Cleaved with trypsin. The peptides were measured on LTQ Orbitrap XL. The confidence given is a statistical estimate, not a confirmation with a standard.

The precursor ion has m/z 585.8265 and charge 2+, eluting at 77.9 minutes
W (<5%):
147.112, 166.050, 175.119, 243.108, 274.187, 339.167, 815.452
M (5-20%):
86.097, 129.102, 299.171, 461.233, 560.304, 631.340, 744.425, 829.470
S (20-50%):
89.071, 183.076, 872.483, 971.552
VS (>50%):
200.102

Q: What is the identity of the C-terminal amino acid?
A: Lysine, symbol K.

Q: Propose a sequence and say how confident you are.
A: AQVGALAVGGAEK
How sure: 99%

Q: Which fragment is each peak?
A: 200.102 -> b2 | 872.483 -> y10 | 971.552 -> y11 | 183.076 -> b2-NH3 | 631.340 -> y7 | 461.233 -> y5 | 744.425 -> y8 | 560.304 -> y6 | 299.171 -> b3 | 129.102 -> y1-H2O | 86.097 -> Imm-L/I | 147.112 -> y1 | 339.167 -> b4-NH3

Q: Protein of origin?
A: ATP synthase subunit b (atpF, Q88BX0), residues 122 to 134.

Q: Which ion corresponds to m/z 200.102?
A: Peak m/z 200.102 -> b2: the first 2 residues (AQ), charge 1+.

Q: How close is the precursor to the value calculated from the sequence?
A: The m/z calculates to 585.8275, so the error is -1.7 ppm.